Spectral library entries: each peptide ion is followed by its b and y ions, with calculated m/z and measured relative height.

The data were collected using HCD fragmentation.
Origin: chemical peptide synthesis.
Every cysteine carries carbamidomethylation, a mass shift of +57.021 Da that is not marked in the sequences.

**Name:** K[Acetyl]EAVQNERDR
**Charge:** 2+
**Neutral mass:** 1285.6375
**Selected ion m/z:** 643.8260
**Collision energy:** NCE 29
#ProductMz | I (%) | Annotation
175.12 | 93 | y1
290.15 | 4 | y2
300.16 | 34 | b2
371.19 | 35 | b3
446.25 | 7 | y3
470.26 | 6 | b4
494.25 | 100 | y8^2+
558.77 | 6 | y9^2+
817.39 | 6 | y6
841.41 | 5 | b7
916.46 | 4 | y7
1112.53 | 94 | b9
END

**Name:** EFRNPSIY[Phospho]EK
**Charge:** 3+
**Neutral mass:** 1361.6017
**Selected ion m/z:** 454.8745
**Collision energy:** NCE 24
#ProductMz | I (%) | Annotation
147.11 | 9 | y1
260.10 | 1 | y3^2+
276.16 | 7 | y2
277.12 | 3 | b2
316.64 | 7 | y4^2+
322.66 | 2 | b5^2+
366.18 | 4 | b6^2+
408.68 | 54 | y6^2+
519.19 | 90 | y3
543.75 | 14 | y8^2+
547.26 | 18 | b4
617.29 | 9 | y9^2+
632.27 | 100 | y4
719.30 | 24 | y5
731.35 | 6 | b6
816.35 | 2 | y6
END

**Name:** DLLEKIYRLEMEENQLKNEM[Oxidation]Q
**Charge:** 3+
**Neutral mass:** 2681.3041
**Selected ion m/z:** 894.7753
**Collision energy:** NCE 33
#ProductMz | I (%) | Annotation
147.08 | 52 | y1
229.12 | 100 | b2
294.11 | 33 | y2
342.20 | 39 | b3
423.15 | 5 | y3
471.24 | 15 | b4
516.30 | 9 | b8^2+
537.20 | 9 | y4
572.84 | 2 | b9^2+
599.34 | 3 | b5
637.36 | 9 | b10^2+
665.29 | 25 | y5
702.88 | 5 | b11^2+
712.42 | 14 | b6
767.40 | 12 | b12^2+
778.38 | 15 | y6
831.92 | 16 | b13^2+
875.49 | 5 | b7
952.97 | 18 | b15^2+
985.95 | 6 | y15^2+
1009.52 | 10 | b16^2+
1020.48 | 6 | y8
1031.59 | 3 | b8
1042.49 | 14 | y16^2+
1073.56 | 6 | b17^2+
1106.54 | 11 | y17^2+
1130.59 | 10 | b18^2+
1171.06 | 10 | y18^2+
1195.11 | 6 | b19^2+
1227.60 | 4 | y19^2+
1273.72 | 4 | b10
END

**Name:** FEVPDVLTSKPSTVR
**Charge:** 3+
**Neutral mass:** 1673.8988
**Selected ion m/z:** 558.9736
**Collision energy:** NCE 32
#ProductMz | I (%) | Annotation
175.12 | 5 | y1
277.12 | 93 | b2
280.16 | 4 | y5^2+
376.19 | 5 | b3
438.25 | 4 | y8^2+
462.27 | 2 | y4
494.79 | 7 | y9^2+
544.33 | 17 | y10^2+
559.32 | 42 | y5
601.84 | 10 | y11^2+
650.37 | 100 | y12^2+
687.41 | 7 | y6
699.90 | 27 | y13^2+
764.42 | 2 | y14^2+
774.45 | 16 | y7
875.49 | 24 | y8
988.58 | 12 | y9
1087.65 | 2 | y10
1202.67 | 4 | y11
1299.73 | 1 | y12
END

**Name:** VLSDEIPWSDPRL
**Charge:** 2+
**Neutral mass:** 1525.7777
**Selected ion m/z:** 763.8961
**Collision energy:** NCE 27
#ProductMz | I (%) | Annotation
213.16 | 12 | b2
300.19 | 3 | b3
385.26 | 46 | y3
415.22 | 4 | b4
435.73 | 5 | y7^2+
492.27 | 1 | y8^2+
500.28 | 2 | y4
544.26 | 24 | b5
587.31 | 3 | y5
657.35 | 18 | b6
754.40 | 2 | b7
773.39 | 3 | y6
870.45 | 100 | y7
983.53 | 8 | y8
1112.57 | 3 | y9
1227.60 | 3 | y10
1314.63 | 15 | y11
END